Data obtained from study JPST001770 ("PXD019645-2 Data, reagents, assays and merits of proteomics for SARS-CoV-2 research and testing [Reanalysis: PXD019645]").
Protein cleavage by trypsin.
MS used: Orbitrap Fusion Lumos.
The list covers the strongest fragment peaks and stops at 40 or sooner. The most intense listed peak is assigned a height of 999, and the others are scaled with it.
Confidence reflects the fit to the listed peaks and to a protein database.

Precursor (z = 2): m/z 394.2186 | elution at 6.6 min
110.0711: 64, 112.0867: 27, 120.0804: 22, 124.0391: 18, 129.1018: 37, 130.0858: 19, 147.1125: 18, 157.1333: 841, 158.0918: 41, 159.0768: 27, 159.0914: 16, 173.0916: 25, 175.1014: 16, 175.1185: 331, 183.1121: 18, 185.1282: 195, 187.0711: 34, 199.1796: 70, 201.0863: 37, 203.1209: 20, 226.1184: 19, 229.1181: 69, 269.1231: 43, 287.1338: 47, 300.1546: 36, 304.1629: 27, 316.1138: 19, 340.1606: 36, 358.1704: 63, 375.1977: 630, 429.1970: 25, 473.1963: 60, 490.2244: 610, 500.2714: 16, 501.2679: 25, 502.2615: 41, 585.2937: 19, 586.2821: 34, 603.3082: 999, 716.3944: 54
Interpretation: ALLDAER (0.99)
PTMs: none | Theoretical neutral mass: 786.4236 Da | Matched intensity: 90% | Cleavages seen: 6 of 6 | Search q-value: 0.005 | Neutral mass: 786.423 Da
Fragment annotation:
112.0867  immonium R-17
157.1333  a2
158.0918  y1-17
159.0768  DA-28 internal
173.0916  AE-28 internal
175.1185  y1
185.1282  b2
187.0711  DA internal
201.0863  AE internal
229.1181  LD internal
287.1338  y2-17
300.1546  LDA internal
304.1629  y2
316.1138  DAE internal
358.1704  y3-17
375.1977  y3
429.1970  LDAE internal
473.1963  y4-17
490.2244  y4
585.2937  y5-18
586.2821  y5-17
603.3082  y5
716.3944  y6